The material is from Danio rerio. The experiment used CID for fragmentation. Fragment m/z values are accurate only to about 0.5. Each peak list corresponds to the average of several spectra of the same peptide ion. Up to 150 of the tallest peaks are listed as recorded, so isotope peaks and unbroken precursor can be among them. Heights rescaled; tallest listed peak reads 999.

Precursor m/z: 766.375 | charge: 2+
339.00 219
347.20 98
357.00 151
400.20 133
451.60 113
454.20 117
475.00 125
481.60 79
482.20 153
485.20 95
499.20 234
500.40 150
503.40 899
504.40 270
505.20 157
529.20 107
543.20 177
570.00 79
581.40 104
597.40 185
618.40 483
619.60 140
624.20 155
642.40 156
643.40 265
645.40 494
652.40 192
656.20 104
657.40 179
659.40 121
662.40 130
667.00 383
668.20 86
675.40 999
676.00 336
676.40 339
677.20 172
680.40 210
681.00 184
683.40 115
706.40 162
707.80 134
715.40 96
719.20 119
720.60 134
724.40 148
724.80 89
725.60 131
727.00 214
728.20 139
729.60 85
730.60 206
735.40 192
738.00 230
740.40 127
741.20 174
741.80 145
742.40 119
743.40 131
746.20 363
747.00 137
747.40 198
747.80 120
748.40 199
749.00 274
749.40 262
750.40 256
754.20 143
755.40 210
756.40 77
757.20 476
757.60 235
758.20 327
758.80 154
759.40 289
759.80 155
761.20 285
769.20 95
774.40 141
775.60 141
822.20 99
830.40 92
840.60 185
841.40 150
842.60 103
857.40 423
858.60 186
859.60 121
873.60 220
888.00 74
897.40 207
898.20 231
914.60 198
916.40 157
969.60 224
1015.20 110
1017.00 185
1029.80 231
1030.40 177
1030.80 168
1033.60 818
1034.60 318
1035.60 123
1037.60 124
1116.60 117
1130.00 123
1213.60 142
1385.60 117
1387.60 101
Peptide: GDINVC(cam)VVGDPSTAK
Posterior probability: 99%
Alternative assignments: none
Chemical formula: C63H106N18O24S | Cleavages seen: 9 of 14 | Residues the ladder does not order: G1-N4, P11-S12, T13-A14
Ions assigned:
400.20: b4
481.60: b5-H2O
482.20: b5-NH3
499.20: b5
503.40: y5
504.40: y5+i
618.40: y6
619.60: y6+i
642.40: b6-NH3
659.40: b6
675.40: y7
740.40: b7-H2O
757.20: parent-H2O(2+)
774.40: y8
857.40: b8
858.60: b8+i
873.60: y9
914.60: b9
1033.60: y10
1034.60: y10+i
1213.60: b12
1385.60: b14